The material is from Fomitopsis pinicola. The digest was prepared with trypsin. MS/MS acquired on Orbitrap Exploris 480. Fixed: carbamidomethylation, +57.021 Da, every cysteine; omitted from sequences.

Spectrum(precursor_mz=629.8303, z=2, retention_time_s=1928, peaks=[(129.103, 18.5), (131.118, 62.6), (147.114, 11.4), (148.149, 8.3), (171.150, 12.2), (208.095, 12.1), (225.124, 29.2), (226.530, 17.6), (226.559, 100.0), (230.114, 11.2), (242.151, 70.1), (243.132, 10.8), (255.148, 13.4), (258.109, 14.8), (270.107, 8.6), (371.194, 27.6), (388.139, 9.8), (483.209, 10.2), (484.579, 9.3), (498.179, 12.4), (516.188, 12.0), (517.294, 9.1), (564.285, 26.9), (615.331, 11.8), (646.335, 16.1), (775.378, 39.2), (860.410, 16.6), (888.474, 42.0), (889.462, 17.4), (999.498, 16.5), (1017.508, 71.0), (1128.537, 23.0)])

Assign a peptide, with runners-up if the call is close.
IQEIEEEQIK (0.99)

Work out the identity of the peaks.
147.114 y1, 517.294 y4, 646.335 y5, 775.378 y6, 888.474 y7, 1017.508 y8, 242.151 b2, 371.194 b3, 129.103 y1-H2O, 999.498 y8-H2O, 1128.537 y9-NH3, 564.285 y9-H2O^2, 225.124 b2-NH3, 230.114 int. QE-CO, 243.132 int. EI, 258.109 int. QE

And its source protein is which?
T-complex protein 1 subunit gamma (FOMPIDRAFT_1024271, S8E3P8, Fomitopsis schrenkii), residues 269 to 278.